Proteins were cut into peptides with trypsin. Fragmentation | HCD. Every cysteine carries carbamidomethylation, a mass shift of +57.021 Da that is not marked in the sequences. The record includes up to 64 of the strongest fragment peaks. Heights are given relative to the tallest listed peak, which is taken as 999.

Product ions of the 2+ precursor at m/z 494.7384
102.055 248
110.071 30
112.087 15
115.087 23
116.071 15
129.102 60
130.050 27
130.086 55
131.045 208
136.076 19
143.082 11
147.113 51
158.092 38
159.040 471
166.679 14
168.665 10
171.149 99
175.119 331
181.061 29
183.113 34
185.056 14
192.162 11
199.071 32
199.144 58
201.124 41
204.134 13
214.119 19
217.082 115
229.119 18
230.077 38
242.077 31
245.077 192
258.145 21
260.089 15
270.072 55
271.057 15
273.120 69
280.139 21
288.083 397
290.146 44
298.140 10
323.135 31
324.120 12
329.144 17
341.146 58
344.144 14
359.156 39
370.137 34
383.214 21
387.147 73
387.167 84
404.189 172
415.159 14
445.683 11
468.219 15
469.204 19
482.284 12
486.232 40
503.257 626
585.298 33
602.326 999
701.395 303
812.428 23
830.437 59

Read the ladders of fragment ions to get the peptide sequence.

The precursor at m/z 494.7384 with charge 2+ has a neutral mass of 987.462 Da.

In the y series, reading runs from the C-terminus and begins at water plus a proton (19.018):
y1 175.119: +156.101 = R
y2 290.146: +115.027 = D
y3 404.189: +114.043 = N
y4 503.257: +99.068 = V
y5 602.326: +99.069 = V
y6 701.395: +99.069 = V
y7 830.437: +129.042 = E
Spacing between the final y ion and MH+: 158.03 = D with the terminal +43.01

Here is the b series, read from the N-terminus and starting from a proton (1.007):
b1 159.040: +158.033 = D with the terminal +43.01
b2 288.083: +129.043 = E
b3 387.147: +99.064 = V

The peptide that matches is (+43.01)-DEVVVNDR, with a calculated mass of 987.462 Da.

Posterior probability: 99%
Explained peaks: 102.06 immonium E | 112.09 immonium R-NH3 | 131.05 a1 | 158.09 y1-NH3 | 159.04 b1 | 171.15 internal VV-CO | 175.12 y1 | 199.14 internal VV | 201.12 internal EV-CO | 214.12 internal VN | 229.12 internal EV | 230.08 internal ND | 260.09 a2 | 270.07 b2-H2O | 273.12 y2-NH3 | 288.08 b2 | 290.15 y2 | 329.14 internal VND | 359.16 a3 | 387.15 b3 | 404.19 y3 | 503.26 y4 | 602.33 y5 | 701.40 y6 | 812.43 y7-H2O | 830.44 y7